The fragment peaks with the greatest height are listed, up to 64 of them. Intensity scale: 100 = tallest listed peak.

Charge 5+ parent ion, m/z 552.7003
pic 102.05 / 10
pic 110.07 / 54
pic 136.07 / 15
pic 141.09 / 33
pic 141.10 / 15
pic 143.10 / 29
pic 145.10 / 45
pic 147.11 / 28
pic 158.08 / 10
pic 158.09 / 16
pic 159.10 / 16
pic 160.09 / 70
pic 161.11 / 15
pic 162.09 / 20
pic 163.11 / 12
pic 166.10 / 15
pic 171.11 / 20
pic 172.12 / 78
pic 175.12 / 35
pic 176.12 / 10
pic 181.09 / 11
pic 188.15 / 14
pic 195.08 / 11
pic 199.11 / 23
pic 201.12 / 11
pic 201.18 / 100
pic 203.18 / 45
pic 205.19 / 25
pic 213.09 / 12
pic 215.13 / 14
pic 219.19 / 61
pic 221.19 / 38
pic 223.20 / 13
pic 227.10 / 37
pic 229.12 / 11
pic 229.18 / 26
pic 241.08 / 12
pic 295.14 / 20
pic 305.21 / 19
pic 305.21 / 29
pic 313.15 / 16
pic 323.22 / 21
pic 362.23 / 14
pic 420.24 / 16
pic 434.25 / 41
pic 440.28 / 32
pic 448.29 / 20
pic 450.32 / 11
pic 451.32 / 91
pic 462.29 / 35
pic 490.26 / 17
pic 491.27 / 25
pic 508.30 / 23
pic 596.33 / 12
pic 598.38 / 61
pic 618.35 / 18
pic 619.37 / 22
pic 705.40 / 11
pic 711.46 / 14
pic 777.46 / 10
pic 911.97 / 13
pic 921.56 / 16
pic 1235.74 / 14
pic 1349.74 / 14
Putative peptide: (+304.21)-EGK(+304.21)PTNVEEDDPELFK(+304.21)
Assignment confidence: 0.99
PTMs: an iTRAQ 8-plex tag on the N-terminus, an iTRAQ 8-plex tag on K3 and an iTRAQ 8-plex tag on K16; Theoretical neutral mass: 2758.4793 Da; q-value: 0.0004; Observed mass: 2758.465 Da; Order not fixed by the main ion series: P4-N6, V7-D11, P12-E13
Assigned peaks: 451.32: y_1, 598.38: y_2, 434.25: b_1, 462.29: b_3^2, 305.21: intact tag, 491.27: b_2, 618.35: b_6^2, 1235.74: b_6, 711.46: y_3, 911.97: b_11^2, 102.05: immonium E

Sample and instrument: The origin of the sample is Mus musculus. Sample conditions: material: cultured fibroblast cells; time: 24 h treatment; medium: DMEM with 10% fetal bovine serum; mixed in run: normal NIH-3T3 and Ras-transformed NIH-3T3 cells treated with vehicle (DMSO), geldanamycin, PU-H71 or pochoxime A. Digestion of the proteins employed trypsin. Which instrument? TripleTOF 5600.